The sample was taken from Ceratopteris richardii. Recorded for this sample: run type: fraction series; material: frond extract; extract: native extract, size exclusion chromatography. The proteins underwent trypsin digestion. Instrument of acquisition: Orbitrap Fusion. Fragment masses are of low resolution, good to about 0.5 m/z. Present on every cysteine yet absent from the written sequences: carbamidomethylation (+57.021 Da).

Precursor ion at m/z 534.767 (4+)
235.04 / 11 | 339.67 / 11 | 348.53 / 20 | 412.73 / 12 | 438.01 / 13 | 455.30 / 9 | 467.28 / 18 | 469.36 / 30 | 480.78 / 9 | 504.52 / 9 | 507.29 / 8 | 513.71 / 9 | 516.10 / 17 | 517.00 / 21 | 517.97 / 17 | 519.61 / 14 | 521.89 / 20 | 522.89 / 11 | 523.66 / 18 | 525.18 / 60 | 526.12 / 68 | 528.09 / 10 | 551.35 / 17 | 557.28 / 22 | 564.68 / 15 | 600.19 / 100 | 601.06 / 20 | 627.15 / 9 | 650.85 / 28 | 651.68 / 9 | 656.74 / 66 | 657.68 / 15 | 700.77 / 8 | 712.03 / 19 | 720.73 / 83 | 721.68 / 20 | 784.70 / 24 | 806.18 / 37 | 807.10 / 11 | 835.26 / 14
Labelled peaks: {"y8²⁺": 507.29, "y9²⁺": 564.68, "y10²⁺": 600.19, "y11²⁺": 656.74, "y12²⁺": 720.73, "y14²⁺": 835.26, "b5": 467.28, "b8²⁺": 412.73, "b9²⁺": 469.36, "b12²⁺": 627.15}
Peptide: GKAPITQQLADESDEDYKK
Certainty: confident
Mods: none; Explained intensity: 38%; Backbone bonds with an ion: 7 of 18; Protein match: NAD-dependent epimerase/dehydratase domain-containing protein (KP509_11G048000, A0A8T2TU57); Protein positions: 106-124; Species: Ceratopteris richardii; Measured neutral mass: 2135.039 Da; Order not shown by the fragments: G1-I5, T6-Q7, S13-K19